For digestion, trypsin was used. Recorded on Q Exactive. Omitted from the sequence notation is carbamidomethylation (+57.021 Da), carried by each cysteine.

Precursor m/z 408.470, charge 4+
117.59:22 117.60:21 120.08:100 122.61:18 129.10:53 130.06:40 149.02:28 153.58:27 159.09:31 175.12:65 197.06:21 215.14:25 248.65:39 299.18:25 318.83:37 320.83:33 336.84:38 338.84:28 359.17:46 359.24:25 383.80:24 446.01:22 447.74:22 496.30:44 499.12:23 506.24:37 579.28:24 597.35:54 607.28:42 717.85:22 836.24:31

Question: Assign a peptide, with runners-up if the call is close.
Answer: SRDFTLNSLTHAIR
Match confidence: 0.99

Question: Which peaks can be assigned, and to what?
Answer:
120.08	immonium F
175.12	y1
215.14	internal TL
248.65	y4^2
299.18	y5^2
359.17	b3
359.24	y3
447.74	y8-NH3^2
496.30	y4
506.24	b4
597.35	y5
607.28	b5

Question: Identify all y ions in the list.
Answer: y1, y3, y4 and y5.

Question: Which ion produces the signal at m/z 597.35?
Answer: What appears at m/z 597.35 is y5, namely the last 5 residues (THAIR), charge 1+.

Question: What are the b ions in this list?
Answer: b3, b4 and b5.

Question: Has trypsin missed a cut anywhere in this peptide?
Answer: 1 found, after R2.